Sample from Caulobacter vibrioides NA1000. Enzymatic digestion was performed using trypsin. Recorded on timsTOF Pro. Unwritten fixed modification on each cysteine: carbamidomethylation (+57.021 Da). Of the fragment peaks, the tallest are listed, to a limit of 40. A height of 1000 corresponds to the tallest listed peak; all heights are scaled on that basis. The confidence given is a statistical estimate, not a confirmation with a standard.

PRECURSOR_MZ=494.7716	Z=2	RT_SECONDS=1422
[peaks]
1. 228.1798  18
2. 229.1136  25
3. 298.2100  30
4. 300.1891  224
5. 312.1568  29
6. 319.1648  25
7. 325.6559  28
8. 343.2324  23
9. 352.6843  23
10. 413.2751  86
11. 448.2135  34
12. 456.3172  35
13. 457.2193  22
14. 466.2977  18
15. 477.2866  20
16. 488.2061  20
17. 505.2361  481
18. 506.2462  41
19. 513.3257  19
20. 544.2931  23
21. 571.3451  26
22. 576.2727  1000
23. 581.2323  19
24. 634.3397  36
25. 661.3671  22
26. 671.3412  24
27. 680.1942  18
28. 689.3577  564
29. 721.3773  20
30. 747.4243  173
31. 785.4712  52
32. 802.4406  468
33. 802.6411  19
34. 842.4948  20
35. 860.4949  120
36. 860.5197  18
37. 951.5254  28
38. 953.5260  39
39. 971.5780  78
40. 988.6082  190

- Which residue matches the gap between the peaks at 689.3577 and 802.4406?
  Subtraction gives 113.0829, which matches the residue mass of leucine or isoleucine (L/I) (113.0841).

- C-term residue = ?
  That is arginine (R).

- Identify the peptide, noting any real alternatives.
  SVLLAGQ[+0.9840]SGR - very high, 98%

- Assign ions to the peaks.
  298.2100 = LLA internal | 300.1891 = b3 | 413.2751 = b4 | 448.2135 = y4 | 466.2977 = b5-H2O | 488.2061 = y5-NH3 | 505.2361 = y5 | 576.2727 = y6 | 671.3412 = y7-H2O | 689.3577 = y7 | 802.4406 = y8

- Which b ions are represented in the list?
  b3 and b4.

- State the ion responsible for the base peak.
  The peak at m/z 576.2727 is y6: the last 6 residues (AGQSGR), charge 1+.

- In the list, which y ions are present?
  y4, y5, y6, y7 and y8.